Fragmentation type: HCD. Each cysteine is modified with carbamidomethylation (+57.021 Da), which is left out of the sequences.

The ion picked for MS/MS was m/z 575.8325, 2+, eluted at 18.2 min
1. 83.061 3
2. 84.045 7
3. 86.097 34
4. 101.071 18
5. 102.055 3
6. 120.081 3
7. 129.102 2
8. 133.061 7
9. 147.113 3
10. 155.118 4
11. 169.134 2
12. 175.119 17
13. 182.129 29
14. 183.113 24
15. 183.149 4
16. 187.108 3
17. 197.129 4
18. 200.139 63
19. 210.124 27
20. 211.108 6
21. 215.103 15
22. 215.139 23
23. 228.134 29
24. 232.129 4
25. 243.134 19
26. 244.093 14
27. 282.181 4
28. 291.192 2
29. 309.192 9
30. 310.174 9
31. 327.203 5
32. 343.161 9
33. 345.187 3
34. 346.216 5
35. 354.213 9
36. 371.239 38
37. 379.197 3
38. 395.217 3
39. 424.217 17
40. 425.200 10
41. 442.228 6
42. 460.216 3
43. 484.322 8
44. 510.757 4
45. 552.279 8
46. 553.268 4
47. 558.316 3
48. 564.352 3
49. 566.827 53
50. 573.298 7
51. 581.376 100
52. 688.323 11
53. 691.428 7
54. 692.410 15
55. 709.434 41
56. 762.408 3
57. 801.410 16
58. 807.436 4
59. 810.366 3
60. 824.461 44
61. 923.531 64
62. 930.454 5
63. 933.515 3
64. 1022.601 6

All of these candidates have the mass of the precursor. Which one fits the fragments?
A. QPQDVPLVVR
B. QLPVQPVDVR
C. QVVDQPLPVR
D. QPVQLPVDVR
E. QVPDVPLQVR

Result: C, QVVDQPLPVR. Number of matched b and y ions: 2 for A, 2 for B, 12 for C, 2 for D and 4 for E.

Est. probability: 0.99
Peak identities: 84.045 [Q-NH3 immonium]; 86.097 [L/I immonium]; 101.071 [a(1)]; 169.134 [int PV-CO]; 175.119 [y(1)]; 187.108 [int VD-CO]; 197.129 [int PV]; 200.139 [a(2)]; 210.124 [b(2)-H2O]; 211.108 [b(2)-NH3]; 215.103 [int VD]; 228.134 [b(2)]; 244.093 [int DQ]; 291.192 [y(5)++]; 309.192 [b(3)-H2O]; 310.174 [b(3)-NH3]; 327.203 [b(3)]; 343.161 [int VDQ]; 354.213 [y(3)-NH3]; 371.239 [y(3)]; 424.217 [b(4)-H2O]; 425.200 [b(4)-NH3]; 442.228 [b(4)]; 484.322 [y(4)]; 552.279 [b(5)-H2O]; 564.352 [y(5)-NH3]; 566.827 [precursor-H2O++]; 581.376 [y(5)]; 692.410 [y(6)-NH3]; 709.434 [y(6)]; 762.408 [b(7)-H2O]; 807.436 [y(7)-NH3]; 824.461 [y(7)]; 923.531 [y(8)]; 1022.601 [y(9)]